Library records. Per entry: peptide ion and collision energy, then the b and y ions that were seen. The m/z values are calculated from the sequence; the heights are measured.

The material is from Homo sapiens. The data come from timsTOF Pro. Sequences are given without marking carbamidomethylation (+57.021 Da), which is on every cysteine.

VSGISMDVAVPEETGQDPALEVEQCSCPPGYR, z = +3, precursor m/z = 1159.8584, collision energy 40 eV
1309.578(570) "y23++"
1260.044(999) "y22++"
1253.504(134) "y10"
1124.461(644) "y9"
1082.475(268) "y19++"
1031.952(644) "y18++"
996.403(469) "y8"
959.487(436) "b10"
939.411(644) "y16++"
881.898(711) "y15++"
860.418(979) "b9"
789.381(543) "b8"
749.340(644) "y6"
690.313(329) "b7"
589.309(537) "y5"
562.734(557) "y9++"
338.182(442) "y2"

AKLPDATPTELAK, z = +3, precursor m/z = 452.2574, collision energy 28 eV
945.489(318) "y9"
830.462(394) "y8"
697.388(266) "b7"
658.377(999) "y6"
596.340(640) "b6"
561.324(420) "y5"
525.303(118) "b5"
410.276(507) "b4"
329.692(507) "y6++"

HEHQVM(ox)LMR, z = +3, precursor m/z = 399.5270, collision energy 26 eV
793.406(912) "y6"
665.347(261) "y5"
631.295(412) "b5"
566.279(999) "y4"
532.226(482) "b4"
530.257(366) "y8++"
446.211(470) "b7++"
419.243(401) "y3"
404.168(807) "b3"
306.159(465) "y2"
267.109(929) "b2"

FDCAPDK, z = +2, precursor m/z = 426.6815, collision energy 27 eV
705.287(333) "y6"
590.260(292) "y5"
430.230(648) "y4"
423.133(152) "b3"
359.193(999) "y3"
262.140(409) "y2"

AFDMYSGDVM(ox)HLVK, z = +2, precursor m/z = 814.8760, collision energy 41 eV
1410.639(259) "y12"
1295.612(462) "y11"
1164.572(382) "y10"
1133.428(358) "b10"
1001.508(999) "y9"
914.476(487) "y8"
857.455(407) "y7"
742.428(906) "y6"
715.276(358) "b6"
643.360(358) "y5"
628.244(376) "b5"
496.324(752) "y4"
465.180(413) "b4"
359.265(561) "y3"
334.140(611) "b3"

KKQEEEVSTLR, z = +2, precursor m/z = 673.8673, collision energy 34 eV
1218.632(349) "y10"
1090.537(452) "y9"
962.479(329) "y8"
772.384(540) "b6"
704.394(588) "y6"
643.341(999) "b5"
476.283(431) "y4"

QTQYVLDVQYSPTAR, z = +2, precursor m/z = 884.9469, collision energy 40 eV
1411.722(369) "y12"
1248.658(541) "y11"
1149.590(339) "y10"
1075.542(696) "b9"
1036.506(238) "y9"
921.479(874) "y8"
822.410(624) "y7"
733.388(654) "b6"
694.352(606) "y6"
620.304(999) "b5"
531.289(606) "y5"
521.235(648) "b4"
444.257(518) "y4"
358.172(719) "b3"
347.204(577) "y3"